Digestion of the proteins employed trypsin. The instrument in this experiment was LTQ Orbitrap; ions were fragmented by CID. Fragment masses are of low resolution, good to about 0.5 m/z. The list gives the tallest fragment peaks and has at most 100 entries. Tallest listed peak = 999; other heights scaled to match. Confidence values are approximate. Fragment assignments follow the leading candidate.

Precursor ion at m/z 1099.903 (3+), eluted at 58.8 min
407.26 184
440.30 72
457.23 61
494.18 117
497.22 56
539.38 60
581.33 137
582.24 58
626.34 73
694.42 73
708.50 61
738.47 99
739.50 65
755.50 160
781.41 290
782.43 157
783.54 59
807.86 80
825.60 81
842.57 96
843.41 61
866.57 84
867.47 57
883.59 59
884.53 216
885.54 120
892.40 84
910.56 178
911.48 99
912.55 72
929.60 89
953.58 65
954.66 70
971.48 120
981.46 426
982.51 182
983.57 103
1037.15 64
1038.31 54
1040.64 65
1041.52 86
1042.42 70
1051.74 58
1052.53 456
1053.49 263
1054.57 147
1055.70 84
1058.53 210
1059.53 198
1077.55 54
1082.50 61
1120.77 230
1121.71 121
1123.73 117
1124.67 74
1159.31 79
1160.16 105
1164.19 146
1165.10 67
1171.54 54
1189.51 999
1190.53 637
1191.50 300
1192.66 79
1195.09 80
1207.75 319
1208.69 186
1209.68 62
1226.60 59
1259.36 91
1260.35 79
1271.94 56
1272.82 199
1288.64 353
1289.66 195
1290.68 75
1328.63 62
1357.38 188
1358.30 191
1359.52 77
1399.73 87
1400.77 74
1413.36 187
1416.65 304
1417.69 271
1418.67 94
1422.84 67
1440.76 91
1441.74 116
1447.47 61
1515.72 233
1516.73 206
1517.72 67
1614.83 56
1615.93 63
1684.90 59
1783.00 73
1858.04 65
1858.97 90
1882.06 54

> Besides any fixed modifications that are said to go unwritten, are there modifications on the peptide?
The answer is no.

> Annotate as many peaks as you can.
mz,ion
407.26,y3
440.30,b4-NH3
457.23,b4
494.18,y4
581.33,y5
582.24,y5 13C
694.42,y6
738.47,b7-NH3
755.50,b7
781.41,y7
782.43,y7 13C
807.86,y15²⁺
842.57,b16²⁺
884.53,b8
885.54,b8 13C
892.40,y8-H2O or b17²⁺
910.56,y8
911.48,y8 13C
929.60,y17²⁺
953.58,b9-H2O
971.48,b9
981.46,y9
982.51,y9 13C
1041.52,b10-NH3
1042.42,b10-NH3 13C
1052.53,y10
1053.49,y10 13C
1058.53,b10
1120.77,y21²⁺
1123.73,b21²⁺
1159.31,b22²⁺
1164.19,y22²⁺
1171.54,y11-H2O
1189.51,y11
1190.53,y11 13C
1195.09,b23²⁺
1207.75,y23²⁺
1226.60,b12
1259.36,b24²⁺
1288.64,y12
1289.66,y12 13C
1328.63,y25²⁺
1357.38,y26²⁺
1399.73,y13-NH3
1400.77,y13-NH3 13C
1416.65,y13
1417.69,y13 13C
1422.84,b14-H2O
1440.76,b14
1515.72,y14
1516.73,y14 13C
1614.83,y15
1615.93,y15 13C
1783.00,b17
1858.04,y17
1858.97,y17 13C
1882.06,b18

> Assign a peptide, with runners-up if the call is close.
SKLQQGLESSPATINEVVQVHAAESISSPYK [almost certain]

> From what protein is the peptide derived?
Zinc finger protein 217 (ZNF217, O75362), residues 186 to 216.